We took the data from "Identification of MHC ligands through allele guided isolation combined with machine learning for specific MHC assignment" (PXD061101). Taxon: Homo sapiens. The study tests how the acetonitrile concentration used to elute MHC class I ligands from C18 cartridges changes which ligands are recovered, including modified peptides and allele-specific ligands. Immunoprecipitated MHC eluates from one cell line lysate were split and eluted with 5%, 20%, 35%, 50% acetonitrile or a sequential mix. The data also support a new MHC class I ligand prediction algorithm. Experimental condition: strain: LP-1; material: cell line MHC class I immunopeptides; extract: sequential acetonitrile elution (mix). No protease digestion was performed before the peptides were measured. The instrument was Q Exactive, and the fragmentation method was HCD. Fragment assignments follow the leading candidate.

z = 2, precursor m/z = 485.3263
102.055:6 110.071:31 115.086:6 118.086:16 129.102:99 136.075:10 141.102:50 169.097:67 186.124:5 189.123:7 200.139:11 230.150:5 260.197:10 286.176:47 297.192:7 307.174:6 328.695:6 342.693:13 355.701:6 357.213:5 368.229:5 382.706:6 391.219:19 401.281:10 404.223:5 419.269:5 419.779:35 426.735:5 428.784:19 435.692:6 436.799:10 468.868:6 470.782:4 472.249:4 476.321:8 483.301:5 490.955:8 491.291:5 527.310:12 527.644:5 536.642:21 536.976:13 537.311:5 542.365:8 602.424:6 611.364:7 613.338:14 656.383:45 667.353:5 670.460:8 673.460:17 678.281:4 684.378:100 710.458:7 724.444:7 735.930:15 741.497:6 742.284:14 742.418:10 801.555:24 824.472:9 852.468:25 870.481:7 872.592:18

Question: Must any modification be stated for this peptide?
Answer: No modification to report.

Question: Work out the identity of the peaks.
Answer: 260.197 [y2]; 602.424 [y5]; 673.460 [y6]; 801.555 [y7]; 401.281 [y7++]; 872.592 [y8]; 436.799 [y8++]; 169.097 [b2]; 297.192 [b3]; 368.229 [b4]; 710.458 [b7]; 419.779 [b8++]; 141.102 [a2]; 476.321 [p-H2O++]

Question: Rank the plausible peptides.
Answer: PAKAKLTKL [99%]

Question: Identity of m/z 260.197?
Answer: The ion at m/z 260.197 is y2, corresponding to the last 2 residues (KL), charge 1+.

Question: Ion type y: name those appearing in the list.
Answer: y2, y5, y6, y7 and y8.

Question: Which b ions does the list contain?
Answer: b2, b3, b4, b7 and b8.

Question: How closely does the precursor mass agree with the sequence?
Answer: The expected m/z is 485.3264, making the error -0.2 ppm.